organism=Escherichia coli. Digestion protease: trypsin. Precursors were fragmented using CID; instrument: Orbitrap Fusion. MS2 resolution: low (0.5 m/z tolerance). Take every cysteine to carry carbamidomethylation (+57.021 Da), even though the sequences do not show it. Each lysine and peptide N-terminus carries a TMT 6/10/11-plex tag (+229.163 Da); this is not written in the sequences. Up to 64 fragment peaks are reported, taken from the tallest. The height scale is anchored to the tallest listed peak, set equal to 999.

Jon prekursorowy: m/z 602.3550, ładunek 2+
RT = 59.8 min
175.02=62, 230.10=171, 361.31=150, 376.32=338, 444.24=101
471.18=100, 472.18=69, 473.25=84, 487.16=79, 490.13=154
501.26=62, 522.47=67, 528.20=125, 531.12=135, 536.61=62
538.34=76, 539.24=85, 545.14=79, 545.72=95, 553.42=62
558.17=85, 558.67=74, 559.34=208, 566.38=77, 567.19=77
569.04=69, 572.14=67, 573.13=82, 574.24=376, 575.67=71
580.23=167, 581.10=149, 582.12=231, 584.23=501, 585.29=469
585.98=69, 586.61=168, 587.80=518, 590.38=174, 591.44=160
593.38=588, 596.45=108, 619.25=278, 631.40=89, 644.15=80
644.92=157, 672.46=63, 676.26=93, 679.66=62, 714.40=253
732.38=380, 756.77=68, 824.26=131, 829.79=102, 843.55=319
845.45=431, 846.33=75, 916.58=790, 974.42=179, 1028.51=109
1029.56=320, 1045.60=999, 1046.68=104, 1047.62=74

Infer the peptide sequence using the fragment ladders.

The precursor is at m/z 602.3550, its charge is 2+, and its neutral mass is 1202.695 Da.

Series: b; read from: N-terminus; start: a proton (1.007):
b1 361.31: +360.30 = M with the terminal +229.16
b2 490.13: +128.82 = E
b3 619.25: +129.12 = E
b4 732.38: +113.13 = L/I
b5 845.45: +113.07 = L/I
b6 916.58: +71.13 = A
b7 1029.56: +112.98 = L/I
Remainder from the last b ion to MH+ minus water: 156.13 = R

Assigned peptide MEEILALR, theoretical mass 1202.690 Da. Note that the steps do not separate L from I.

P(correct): 99%
Fragment annotation:
175.02	y1
843.55	y7
361.31	b1
490.13	b2
619.25	b3
732.38	b4
845.45	b5
916.58	b6
1029.56	b7
714.40	y6 or b4-H2O
593.38	p-H2O^2
846.33	b5 M+1